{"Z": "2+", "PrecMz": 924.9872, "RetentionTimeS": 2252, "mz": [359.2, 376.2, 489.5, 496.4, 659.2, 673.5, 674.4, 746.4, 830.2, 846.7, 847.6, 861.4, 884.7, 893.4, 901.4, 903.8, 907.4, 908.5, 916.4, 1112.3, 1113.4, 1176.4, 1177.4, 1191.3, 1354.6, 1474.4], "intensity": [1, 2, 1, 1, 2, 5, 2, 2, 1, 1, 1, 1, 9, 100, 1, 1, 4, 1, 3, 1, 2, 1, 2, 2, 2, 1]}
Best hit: [TMT6plex]-EHYGNAM[Oxidation]QPSIK[TMT6plex] (very likely)
Modified residues: a TMT 6/10/11-plex tag on the N-terminus, oxidation on M7 and a TMT 6/10/11-plex tag on K12
Chemical formula: C75[13C]8H131N19[15N]2O24S
Explained intensity: 7%
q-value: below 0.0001
Taxon: Mus musculus
Residues the ladder does not order: E1-A6, M7-Q8, P9-I11
Peak labels: 673.5 = y4 | 674.4 = y4 M+1 | 376.2 = y1 | 901.4 = b6

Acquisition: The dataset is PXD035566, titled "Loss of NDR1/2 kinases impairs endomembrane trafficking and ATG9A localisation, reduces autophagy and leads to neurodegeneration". Organism(s): Mus musculus. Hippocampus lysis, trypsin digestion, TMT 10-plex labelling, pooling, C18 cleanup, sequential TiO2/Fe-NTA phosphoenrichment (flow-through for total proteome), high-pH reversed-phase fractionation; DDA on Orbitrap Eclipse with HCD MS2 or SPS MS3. Enzyme: trypsin. For these measurements the instrument was Orbitrap Eclipse and fragmentation was done by CID. Fragment tolerance: 0.5 m/z.